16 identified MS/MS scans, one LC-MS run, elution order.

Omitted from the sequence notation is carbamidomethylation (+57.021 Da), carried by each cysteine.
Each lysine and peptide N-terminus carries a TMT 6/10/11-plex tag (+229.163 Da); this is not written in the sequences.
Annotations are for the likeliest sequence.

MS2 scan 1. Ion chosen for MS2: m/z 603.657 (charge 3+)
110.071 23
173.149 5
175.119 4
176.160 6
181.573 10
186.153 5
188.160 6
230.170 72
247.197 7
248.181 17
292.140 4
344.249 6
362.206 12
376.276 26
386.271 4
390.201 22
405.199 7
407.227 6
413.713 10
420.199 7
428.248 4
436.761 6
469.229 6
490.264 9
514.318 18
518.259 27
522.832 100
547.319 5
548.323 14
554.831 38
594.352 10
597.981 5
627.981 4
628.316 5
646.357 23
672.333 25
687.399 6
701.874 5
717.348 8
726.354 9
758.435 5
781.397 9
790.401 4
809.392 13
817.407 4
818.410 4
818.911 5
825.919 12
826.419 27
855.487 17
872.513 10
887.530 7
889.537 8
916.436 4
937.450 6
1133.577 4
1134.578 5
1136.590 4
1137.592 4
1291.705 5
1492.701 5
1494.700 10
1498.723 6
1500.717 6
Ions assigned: y_1 376.276; y_3 548.323; y_6 872.513; y_6 2+ 436.761; y_10 1291.705; y_10 2+ 646.357; b_1 390.201; b_2 518.259; b_4 672.333; b_5 809.392; b_5 2+ 405.199; b_6 937.450; b_6 2+ 469.229; b_11 2+ 717.348; y_4-NH3 687.399; y_5-NH3 758.435; y_6-NH3 855.487; y_6-NH3 2+ 428.248; y_11-NH3 2+ 701.874; a_1 362.206; a_2 490.264; a_5 781.397; prec-NH3 3+ 597.981; internal-PGH 292.140; internal-QPGH 420.199; imm H 110.071; intact tag 230.170
Candidate: CQPGHQPARGDK, almost certain, 99%

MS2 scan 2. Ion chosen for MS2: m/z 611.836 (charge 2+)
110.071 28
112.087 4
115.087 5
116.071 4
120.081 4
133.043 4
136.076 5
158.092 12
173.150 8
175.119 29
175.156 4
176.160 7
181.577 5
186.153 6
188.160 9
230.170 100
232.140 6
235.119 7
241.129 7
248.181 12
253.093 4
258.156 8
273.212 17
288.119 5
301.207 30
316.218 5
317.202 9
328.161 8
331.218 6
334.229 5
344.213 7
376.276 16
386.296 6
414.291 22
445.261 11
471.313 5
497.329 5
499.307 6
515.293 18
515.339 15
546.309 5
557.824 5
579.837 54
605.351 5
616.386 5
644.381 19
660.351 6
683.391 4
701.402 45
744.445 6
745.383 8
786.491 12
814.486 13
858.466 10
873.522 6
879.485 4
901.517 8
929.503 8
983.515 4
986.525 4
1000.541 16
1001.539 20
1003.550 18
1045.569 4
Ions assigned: y_1 175.119; b_1 301.207; b_2 414.291; b_3 515.339; b_4 644.381; b_5 701.402; b_6 814.486; b_7 901.517; y_1-NH3 158.092; y_2-CH4SO 258.156; y_5-CH4SO 515.293; y_7-CH4SO 745.383; y_8-CH4SO 858.466; b_3-H2O 497.329; b_5-H2O 683.391; a_1 273.212; a_2 386.296; a_4 616.386; a_6 786.491; a_7 873.522; prec-CH4SO 2+ 579.837; internal-TEG 288.119; imm R-NH3 112.087; intact tag 230.170
Candidate: ALTEGLSM(ox)R, almost certain, 99%

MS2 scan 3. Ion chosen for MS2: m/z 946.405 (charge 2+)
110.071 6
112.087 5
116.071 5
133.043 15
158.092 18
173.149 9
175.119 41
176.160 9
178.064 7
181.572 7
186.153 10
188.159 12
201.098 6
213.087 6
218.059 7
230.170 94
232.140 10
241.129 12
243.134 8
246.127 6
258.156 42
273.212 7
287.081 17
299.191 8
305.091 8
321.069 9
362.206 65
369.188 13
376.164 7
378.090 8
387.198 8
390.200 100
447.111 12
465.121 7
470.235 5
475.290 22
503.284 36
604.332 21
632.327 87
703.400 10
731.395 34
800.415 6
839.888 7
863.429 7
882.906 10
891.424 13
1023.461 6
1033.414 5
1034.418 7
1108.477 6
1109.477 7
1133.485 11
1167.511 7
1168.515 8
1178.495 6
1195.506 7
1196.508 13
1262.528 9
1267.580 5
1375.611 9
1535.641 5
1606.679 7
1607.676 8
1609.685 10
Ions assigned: y_1 175.119; b_1 390.200; b_2 503.284; b_3 632.327; b_4 731.395; b_5 891.424; b_7 1108.477; b_8 1195.506; y_1-NH3 158.092; y_2-CH4SO 258.156; y_3-CH4SO 387.198; a_1 362.206; a_2 475.290; a_3 604.332; a_4 703.400; a_5 863.429; a_8 1167.511; internal-CG 218.059; internal-IE 243.134; internal-CGS-H2O 287.081; internal-CGS 305.091; internal-CC 321.069; internal-CCG 378.090; internal-CCGS 465.121; imm R-NH3 112.087; imm C(cam) 133.043; intact tag 230.170; b_7 M+1 1109.477; a_8 M+1 1168.515
Candidate: CIEVCCGSVM(ox)EM(ox)R, almost certain, 99%

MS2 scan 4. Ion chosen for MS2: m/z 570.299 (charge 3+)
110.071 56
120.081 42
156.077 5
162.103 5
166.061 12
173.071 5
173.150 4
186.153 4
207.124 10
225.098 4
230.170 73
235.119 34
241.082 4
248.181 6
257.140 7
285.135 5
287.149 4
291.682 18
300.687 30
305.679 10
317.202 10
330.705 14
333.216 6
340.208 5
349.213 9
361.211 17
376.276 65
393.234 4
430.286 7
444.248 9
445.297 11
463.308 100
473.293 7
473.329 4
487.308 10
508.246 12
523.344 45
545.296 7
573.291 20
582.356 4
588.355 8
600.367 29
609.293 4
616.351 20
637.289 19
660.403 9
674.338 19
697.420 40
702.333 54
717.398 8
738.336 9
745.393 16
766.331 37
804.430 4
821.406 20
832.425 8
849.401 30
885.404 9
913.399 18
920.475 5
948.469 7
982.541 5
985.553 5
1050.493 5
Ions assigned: y_1 376.276; y_2 463.308; y_3 600.367; y_3 2+ 300.687; y_4 697.420; y_4 2+ 349.213; b_1 361.211; b_2 508.246; b_3 637.289; b_4 766.331; b_5 913.399; y_2-H2O 445.297; y_3-H2O 582.356; y_3-H2O 2+ 291.682; y_4-H2O 2+ 340.208; b_2-CH4SO 444.248; b_3-CH4SO 573.291; b_4-CH4SO 702.333; b_5-CH4SO 849.401; b_6-CH4SO 948.469; a_1 333.216; a_3 609.293; a_4 738.336; a_5 885.404; internal-PH-CO 207.124; internal-HS 225.098; internal-PH 235.119; imm H 110.071; imm F 120.081; intact tag 230.170
Candidate: MM(ox)EEFVPHSK, almost certain, 98%

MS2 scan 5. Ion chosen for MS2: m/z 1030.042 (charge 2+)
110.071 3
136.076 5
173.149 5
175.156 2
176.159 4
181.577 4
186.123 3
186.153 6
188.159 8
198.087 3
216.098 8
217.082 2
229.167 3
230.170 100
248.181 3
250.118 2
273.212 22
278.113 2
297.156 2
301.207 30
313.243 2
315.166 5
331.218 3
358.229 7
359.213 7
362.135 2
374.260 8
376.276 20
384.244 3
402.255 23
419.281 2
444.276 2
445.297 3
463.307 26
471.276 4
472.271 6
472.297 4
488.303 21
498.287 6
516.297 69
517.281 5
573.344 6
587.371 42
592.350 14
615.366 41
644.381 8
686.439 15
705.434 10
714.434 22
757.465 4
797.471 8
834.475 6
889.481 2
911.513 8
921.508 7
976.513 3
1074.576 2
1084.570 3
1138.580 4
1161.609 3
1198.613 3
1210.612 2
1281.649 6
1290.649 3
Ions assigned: y_1 376.276; y_2 463.307; y_3 592.350; y_4 705.434; y_5 834.475; y_6 921.508; y_7 1084.570; y_8 1198.613; b_1 301.207; b_2 402.255; b_3 516.297; b_4 615.366; b_5 714.434; b_8 1138.580; y_2-H2O 445.297; y_9-CH4SO 1281.649; b_2-H2O 384.244; b_3-H2O 498.287; b_6-CH4SO 797.471; b_7-CH4SO 911.513; b_8-CH4SO 1074.576; b_9-CH4SO 1161.609; b_10-CH4SO 1290.649; a_1 273.212; a_2 374.260; a_3 488.303; a_4 587.371; a_5 686.439; internal-TN-H2O 198.087; internal-TN 216.098; internal-SE 217.082; internal-NY-CO 250.118; internal-NY 278.113; internal-TNV-H2O 297.156; internal-TNV 315.166; imm Y 136.076; intact tag 230.170
Candidate: ATNVVM(ox)NYSEIESK, almost certain, 99%

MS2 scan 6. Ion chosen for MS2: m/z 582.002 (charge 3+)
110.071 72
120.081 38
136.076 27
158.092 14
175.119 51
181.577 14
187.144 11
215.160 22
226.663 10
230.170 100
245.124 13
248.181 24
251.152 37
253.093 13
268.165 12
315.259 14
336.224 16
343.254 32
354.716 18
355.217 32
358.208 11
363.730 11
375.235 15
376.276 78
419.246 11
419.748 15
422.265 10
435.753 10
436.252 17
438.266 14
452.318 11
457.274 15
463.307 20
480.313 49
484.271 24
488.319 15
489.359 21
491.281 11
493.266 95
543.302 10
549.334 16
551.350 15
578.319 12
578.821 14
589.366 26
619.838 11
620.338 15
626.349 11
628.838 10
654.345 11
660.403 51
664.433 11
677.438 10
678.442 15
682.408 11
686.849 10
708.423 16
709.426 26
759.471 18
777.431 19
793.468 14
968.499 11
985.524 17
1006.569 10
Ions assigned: y_1 175.119; y_3 375.235; y_4 488.319; y_5 589.366; y_6 660.403; y_7 759.471; b_2 2+ 251.152; b_6 2+ 435.753; b_7 985.524; b_7 2+ 493.266; b_9 2+ 578.319; b_10 2+ 628.838; y_1-NH3 158.092; y_2-NH3 245.124; y_3-NH3 358.208; b_2-NH3 484.271; b_4-NH3 682.408; b_7-NH3 968.499; b_10-H2O 2+ 619.838; intact tag 230.170; b_9 2+ M+1 578.821; b_10-H2O 2+ M+1 620.338
Candidate: RDVVGNDVATILSR, almost certain, 99%

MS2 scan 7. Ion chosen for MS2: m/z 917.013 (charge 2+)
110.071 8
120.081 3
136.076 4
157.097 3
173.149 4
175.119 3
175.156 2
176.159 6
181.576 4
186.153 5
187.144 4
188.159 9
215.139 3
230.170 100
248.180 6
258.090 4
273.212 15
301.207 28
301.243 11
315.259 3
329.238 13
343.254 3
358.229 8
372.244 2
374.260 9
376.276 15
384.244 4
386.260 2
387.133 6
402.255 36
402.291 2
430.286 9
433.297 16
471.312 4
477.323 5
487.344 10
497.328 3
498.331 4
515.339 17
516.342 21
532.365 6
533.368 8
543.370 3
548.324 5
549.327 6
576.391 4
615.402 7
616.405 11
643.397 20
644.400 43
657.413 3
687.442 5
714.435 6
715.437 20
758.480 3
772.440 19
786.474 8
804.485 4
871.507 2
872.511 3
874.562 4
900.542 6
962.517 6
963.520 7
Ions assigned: y_1 376.276; y_2 477.323; y_3 576.391; y_6 962.517; b_1 329.238; b_2 430.286; b_3 543.370; b_4 657.413; b_5 772.440; b_6 871.507; a_1 301.243; a_2 402.291; intact tag 230.170; y_6 M+1 963.520
Candidate: VTLNDVPCEVTK, highly likely, 90%

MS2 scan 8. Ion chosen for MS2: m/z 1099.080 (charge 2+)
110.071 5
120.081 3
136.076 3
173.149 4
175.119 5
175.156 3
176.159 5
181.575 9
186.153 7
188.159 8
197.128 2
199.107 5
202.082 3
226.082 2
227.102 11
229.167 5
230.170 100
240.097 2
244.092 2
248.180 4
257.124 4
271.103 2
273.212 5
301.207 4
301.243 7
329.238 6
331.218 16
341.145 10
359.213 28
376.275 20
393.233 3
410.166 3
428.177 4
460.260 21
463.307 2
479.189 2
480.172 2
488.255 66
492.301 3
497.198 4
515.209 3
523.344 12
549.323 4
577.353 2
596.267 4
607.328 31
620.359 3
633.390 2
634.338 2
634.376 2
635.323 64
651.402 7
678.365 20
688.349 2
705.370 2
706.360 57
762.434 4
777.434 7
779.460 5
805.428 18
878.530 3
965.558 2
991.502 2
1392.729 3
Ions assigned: y_1 376.275; y_2 523.344; y_3 651.402; y_4 779.460; y_5 878.530; y_6 965.558; y_10 1392.729; b_1 359.213; b_2 488.255; b_3 635.323; b_4 706.360; b_5 805.428; y_3-H2O 633.390; y_3-NH3 634.376; y_4-NH3 762.434; b_4-H2O 688.349; a_1 331.218; a_2 460.260; a_3 607.328; a_4 678.365; a_5 777.434; internal-VP 197.128; internal-PE-CO 199.107; internal-NS 202.082; internal-EN-H2O 226.082; internal-PE 227.102; internal-EN 244.092; internal-QQ 257.124; internal-PEN 341.145; internal-PENS 428.177; internal-PENSS 515.209; imm F 120.081; intact tag 230.170
Candidate: EEFAVPENSSVQQFK, almost certain, 99%

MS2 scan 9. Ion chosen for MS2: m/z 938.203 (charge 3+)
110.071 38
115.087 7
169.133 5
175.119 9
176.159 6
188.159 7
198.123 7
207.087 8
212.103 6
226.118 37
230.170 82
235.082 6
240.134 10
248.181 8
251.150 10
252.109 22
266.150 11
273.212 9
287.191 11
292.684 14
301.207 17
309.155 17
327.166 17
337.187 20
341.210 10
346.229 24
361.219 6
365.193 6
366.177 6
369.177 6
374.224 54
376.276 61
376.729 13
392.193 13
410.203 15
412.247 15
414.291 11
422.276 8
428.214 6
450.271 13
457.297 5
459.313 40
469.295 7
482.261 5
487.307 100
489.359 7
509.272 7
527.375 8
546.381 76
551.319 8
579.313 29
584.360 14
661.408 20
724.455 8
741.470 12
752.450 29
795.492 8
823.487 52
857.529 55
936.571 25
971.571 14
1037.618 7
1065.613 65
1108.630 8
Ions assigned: y_1 376.276; y_2 489.359; y_3 546.381; y_4 661.408; y_6 857.529; y_7 971.571; y_8 1108.630; b_1 287.191; b_2 374.224; b_3 487.307; b_4 584.360; b_6 752.450; b_7 823.487; b_8 936.571; b_9 1065.613; b_3-H2O 469.295; a_2 346.229; a_3 459.313; a_6 724.455; a_7 795.492; a_9 1037.618; internal-PQ-CO 198.123; internal-NP 212.103; internal-PQ 226.118; internal-PAA 240.134; internal-IH 251.150; internal-HN 252.109; internal-PPA 266.150; internal-PQT-H2O 309.155; internal-PQT 327.166; internal-PPAA 337.187; internal-IHN 365.193; internal-PVDG 369.177; internal-PQTT 428.214; internal-PPAAL 450.271; internal-PAALE 482.261; internal-PPAALE 579.313; imm H 110.071; intact tag 230.170
Candidate: GSLPPAALEPQTTVIHNPVDGIK, almost certain, 99%

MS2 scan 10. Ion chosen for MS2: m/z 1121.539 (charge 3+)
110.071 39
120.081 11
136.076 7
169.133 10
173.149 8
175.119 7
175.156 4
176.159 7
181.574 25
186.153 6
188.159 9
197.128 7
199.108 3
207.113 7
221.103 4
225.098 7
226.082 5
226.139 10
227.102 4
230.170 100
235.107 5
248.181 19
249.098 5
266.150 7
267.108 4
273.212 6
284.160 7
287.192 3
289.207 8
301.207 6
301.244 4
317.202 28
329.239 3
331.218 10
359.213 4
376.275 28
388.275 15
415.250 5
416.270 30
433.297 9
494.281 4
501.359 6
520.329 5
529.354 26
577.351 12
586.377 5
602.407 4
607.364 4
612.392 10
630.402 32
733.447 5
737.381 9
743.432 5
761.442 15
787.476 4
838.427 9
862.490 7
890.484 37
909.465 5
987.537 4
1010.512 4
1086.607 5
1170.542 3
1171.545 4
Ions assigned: y_1 376.275; y_2 433.297; y_3 520.329; y_4 577.351; y_5 737.381; y_6 838.427; y_7 909.465; y_8 1010.512; y_9 1170.542; b_1 317.202; b_2 416.270; b_3 529.354; b_4 630.402; b_5 761.442; b_6 890.484; b_7 987.537; b_8 1086.607; b_4-H2O 612.392; b_5-H2O 743.432; a_1 289.207; a_2 388.275; a_3 501.359; a_4 602.407; a_5 733.447; a_6 862.490; internal-PV-CO 169.133; internal-PV 197.128; internal-EP-CO 199.108; internal-SF-CO 207.113; internal-HS 225.098; internal-EP 227.102; internal-SF 235.107; internal-EH-H2O 249.098; internal-PVS-H2O 266.150; internal-EH 267.108; internal-PVS 284.160; imm H 110.071; imm F 120.081; imm Y 136.076; intact tag 230.170; y_9 M+1 1171.545
Candidate: SVLTMEPVSFENEHSYLCTATCGSGK, almost certain, 99%

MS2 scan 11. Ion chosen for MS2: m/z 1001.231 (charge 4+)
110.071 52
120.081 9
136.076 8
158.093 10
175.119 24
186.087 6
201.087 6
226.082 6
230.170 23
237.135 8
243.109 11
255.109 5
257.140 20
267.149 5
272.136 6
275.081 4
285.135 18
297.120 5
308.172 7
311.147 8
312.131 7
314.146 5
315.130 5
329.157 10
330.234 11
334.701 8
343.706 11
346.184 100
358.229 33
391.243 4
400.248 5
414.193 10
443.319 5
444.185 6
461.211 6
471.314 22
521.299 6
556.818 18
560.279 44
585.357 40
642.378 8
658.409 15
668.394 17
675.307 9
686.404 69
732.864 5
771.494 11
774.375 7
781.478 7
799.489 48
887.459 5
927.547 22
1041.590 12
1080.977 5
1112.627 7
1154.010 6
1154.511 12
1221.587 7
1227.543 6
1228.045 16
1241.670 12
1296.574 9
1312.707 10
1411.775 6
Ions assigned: y_1 175.119; y_3 346.184; y_4 461.211; y_5 560.279; y_6 675.307; y_7 774.375; y_8 887.459; y_11 1221.587; y_13 2+ 732.864; y_19 2+ 1154.010; y_20 2+ 1227.543; b_1 358.229; b_2 471.314; b_3 585.357; b_4 686.404; b_5 799.489; b_6 927.547; b_7 1041.590; b_8 1112.627; b_9 1241.670; b_10 1312.707; b_11 1411.775; y_1-NH3 158.093; y_2-NH3 272.136; y_3-NH3 329.157; y_4-NH3 444.185; b_4-H2O 668.394; b_5-H2O 781.478; a_1 330.234; a_2 443.319; a_4 658.409; a_5 771.494; internal-NA 186.087; internal-AE 201.087; internal-VH 237.135; internal-QN 243.109; internal-HF-CO 257.140; internal-CN 275.081; internal-HF 285.135; internal-NAE-H2O 297.120; internal-AVH 308.172; internal-QNA 314.146; internal-NAE 315.130; imm H 110.071; imm F 120.081; imm Y 136.076; intact tag 230.170; y_19 2+ M+1 1154.511; y_20 2+ M+1 1228.045
Candidate: QLNTIQNAEAVHFFCNYEESRGNYLVDVDGNR, almost certain, 99%

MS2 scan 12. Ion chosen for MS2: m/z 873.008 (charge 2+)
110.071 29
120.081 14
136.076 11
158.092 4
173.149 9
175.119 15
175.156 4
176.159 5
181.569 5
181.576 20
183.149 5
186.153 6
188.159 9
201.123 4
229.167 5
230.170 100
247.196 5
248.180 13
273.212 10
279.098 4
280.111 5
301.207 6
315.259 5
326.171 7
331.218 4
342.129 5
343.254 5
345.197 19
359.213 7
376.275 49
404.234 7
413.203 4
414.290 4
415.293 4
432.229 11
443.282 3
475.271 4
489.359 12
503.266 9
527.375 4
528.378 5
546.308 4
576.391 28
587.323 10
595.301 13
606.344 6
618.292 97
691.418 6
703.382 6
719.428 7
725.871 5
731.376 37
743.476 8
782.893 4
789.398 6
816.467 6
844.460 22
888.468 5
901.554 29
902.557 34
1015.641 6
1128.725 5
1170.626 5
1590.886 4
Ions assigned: y_1 376.275; y_2 489.359; y_3 576.391; y_4 691.418; y_6 901.554; b_1 345.197; b_2 432.229; b_3 503.266; b_4 618.292; b_5 731.376; b_6 844.460; a_2 404.234; a_3 475.271; a_5 703.382; a_6 816.467; internal-SL 201.123; internal-PLD 326.171; internal-PLDS 413.203; intact tag 230.170
Candidate: DSADLLPLDSLK, almost certain, 99%

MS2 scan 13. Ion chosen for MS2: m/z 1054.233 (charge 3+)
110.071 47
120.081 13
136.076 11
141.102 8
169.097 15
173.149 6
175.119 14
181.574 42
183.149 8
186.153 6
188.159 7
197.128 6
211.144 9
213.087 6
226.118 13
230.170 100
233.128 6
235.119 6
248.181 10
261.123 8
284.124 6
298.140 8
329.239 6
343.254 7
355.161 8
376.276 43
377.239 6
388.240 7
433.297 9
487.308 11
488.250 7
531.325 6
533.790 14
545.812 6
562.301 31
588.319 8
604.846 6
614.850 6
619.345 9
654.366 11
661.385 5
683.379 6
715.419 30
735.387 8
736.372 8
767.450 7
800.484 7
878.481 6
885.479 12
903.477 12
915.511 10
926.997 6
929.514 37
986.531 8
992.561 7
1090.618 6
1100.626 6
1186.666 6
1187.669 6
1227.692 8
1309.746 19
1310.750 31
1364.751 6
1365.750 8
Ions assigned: y_1 175.119; y_5 531.325; y_9 885.479; y_10 986.531; y_13 1309.746; b_2 388.240; b_3 487.308; b_5 715.419; b_7 929.514; b_8 2+ 533.790; b_9 2+ 562.301; internal-PAG 226.118; internal-PAGE 355.161; imm H 110.071; intact tag 230.170
Candidate: GTVIDVDHGIICENVPIITPAGEVVASR, highly likely, 90%

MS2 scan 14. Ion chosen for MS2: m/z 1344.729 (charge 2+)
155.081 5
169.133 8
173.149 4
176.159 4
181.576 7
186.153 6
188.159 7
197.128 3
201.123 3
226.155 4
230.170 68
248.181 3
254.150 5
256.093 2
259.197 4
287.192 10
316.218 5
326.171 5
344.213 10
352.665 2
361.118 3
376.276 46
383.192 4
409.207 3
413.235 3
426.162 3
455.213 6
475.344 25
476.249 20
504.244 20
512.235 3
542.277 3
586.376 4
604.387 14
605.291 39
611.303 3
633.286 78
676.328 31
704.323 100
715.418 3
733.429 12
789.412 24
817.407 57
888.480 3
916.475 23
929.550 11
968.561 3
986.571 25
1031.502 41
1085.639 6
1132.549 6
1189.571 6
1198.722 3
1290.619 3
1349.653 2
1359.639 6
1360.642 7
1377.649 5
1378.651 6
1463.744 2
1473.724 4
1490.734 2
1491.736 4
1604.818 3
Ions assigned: y_1 376.276; y_2 475.344; y_3 604.387; y_4 733.429; y_6 929.550; y_7 986.571; y_8 1085.639; y_9 1198.722; b_1 287.192; b_2 344.213; b_3 504.244; b_4 633.286; b_5 704.323; b_6 817.407; b_7 916.475; b_8 1031.502; b_9 1132.549; b_10 1189.571; b_11 1290.619; b_12 1377.649; b_13 1490.734; y_3-H2O 586.376; y_4-H2O 715.418; y_7-H2O 968.561; b_12-H2O 1359.639; a_1 259.197; a_2 316.218; a_3 476.249; a_4 605.291; a_5 676.328; a_6 789.412; a_7 888.480; a_12 1349.653; internal-GP 155.081; internal-PV-CO 169.133; internal-PV 197.128; internal-SL 201.123; internal-VGP 254.150; internal-PVE 326.171; internal-CEA 361.118; internal-GPVE 383.192; internal-PVEE 455.213; intact tag 230.170; b_12-H2O M+1 1360.642; b_12 M+1 1378.651; b_13 M+1 1491.736
Candidate: GGCEAIVDTGTSLLVGPVEEVK, almost certain, 99%

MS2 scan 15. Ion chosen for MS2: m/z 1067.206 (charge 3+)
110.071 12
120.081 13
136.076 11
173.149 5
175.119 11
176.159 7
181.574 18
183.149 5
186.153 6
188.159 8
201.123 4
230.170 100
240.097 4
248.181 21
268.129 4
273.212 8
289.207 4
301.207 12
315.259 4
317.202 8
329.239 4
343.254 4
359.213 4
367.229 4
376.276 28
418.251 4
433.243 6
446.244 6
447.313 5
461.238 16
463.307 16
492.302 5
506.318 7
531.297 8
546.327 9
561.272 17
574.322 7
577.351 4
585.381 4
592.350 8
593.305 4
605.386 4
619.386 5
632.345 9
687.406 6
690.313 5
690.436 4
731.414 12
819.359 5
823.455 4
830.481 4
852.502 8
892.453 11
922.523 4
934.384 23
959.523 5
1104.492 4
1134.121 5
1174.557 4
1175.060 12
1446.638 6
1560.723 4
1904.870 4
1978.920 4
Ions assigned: y_1 376.276; y_2 463.307; y_3 592.350; y_5 852.502; b_1 317.202; b_2 446.244; b_3 561.272; b_4 690.313; b_5 819.359; b_6 934.384; b_8 1104.492; b_20 2+ 1174.557; a_1 289.207; a_2 418.251; imm F 120.081; intact tag 230.170; b_20 2+ M+1 1175.060
Candidate: SEDEEDLGTARPSAPSTLFDFLESK, highly likely, 90%
Probable co-eluting peptide: ACLISMGYDLGEAEFAR, charge 2, m/z 1066.52; its peaks: y_1 175.119; b_2 461.238; b_3 574.322; y_5 593.305; b_4 687.406; y_8 892.453

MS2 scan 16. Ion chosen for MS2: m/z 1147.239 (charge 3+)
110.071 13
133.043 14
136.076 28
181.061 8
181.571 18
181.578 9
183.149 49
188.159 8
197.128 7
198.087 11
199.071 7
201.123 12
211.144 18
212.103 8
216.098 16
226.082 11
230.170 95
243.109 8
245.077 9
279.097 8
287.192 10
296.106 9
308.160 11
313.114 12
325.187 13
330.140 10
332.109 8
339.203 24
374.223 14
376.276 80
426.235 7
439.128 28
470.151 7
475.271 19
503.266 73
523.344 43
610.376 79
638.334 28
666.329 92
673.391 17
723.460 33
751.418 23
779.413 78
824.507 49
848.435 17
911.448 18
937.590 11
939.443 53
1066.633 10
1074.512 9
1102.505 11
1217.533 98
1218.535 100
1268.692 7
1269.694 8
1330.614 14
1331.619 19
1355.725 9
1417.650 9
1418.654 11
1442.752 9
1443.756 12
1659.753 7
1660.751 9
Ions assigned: y_1 376.276; y_2 523.344; y_3 610.376; y_4 723.460; y_5 824.507; y_6 937.590; y_7 1066.633; y_9 1268.692; y_10 1355.725; y_11 1442.752; b_1 287.192; b_2 374.223; b_3 503.266; b_4 666.329; b_5 779.413; b_6 939.443; b_7 1102.505; b_8 1217.533; b_9 1330.614; b_10 1417.650; b_12 1659.753; a_3 475.271; a_4 638.334; a_5 751.418; a_6 911.448; a_7 1074.512; internal-PI-CO 183.149; internal-SQ-H2O 198.087; internal-LS 201.123; internal-PI 211.144; internal-NP 212.103; internal-SQ 216.098; internal-QN 243.109; internal-DE 245.077; internal-YD 279.097; internal-NPI 325.187; internal-SQN 330.140; internal-SDE 332.109; internal-PIQ 339.203; internal-PIQS 426.235; internal-CYD 439.128; imm C(cam) 133.043; imm Y 136.076; intact tag 230.170; b_8 M+1 1218.535; y_9 M+1 1269.694; b_9 M+1 1331.619; b_10 M+1 1418.654; y_11 M+1 1443.756; b_12 M+1 1660.751
Candidate: GSEYLCYDLSQNPIQSSSDEITLSFK, almost certain, 99%

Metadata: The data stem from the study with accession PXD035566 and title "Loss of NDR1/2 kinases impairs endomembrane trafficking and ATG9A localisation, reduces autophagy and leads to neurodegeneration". Sample origin: Mus musculus. The study asks how loss of the kinases NDR1 and NDR2 in neurons affects brain proteostasis, endocytosis and autophagy. Hippocampi from five neuron-specific Ndr1/2 double knockout mice and five control littermates at postnatal day 20 were TMT 10-plex labelled and analysed for total proteome and phosphoproteome. Only two runs are deposited: one high-pH fraction of the total proteome acquired with two fragmentation methods. Recorded for this sample: strain: C57BL/6J background; material: hippocampus; time: postnatal day 20; extract: total proteome (phospho-enrichment flow-through), high-pH reversed-phase fraction; tmt mix: 5 control and 5 Ndr1/2 double knockout hippocampi; fraction: high-pH fraction 4. Digestion: trypsin. Note that the data were acquired on Orbitrap Eclipse with HCD fragmentation.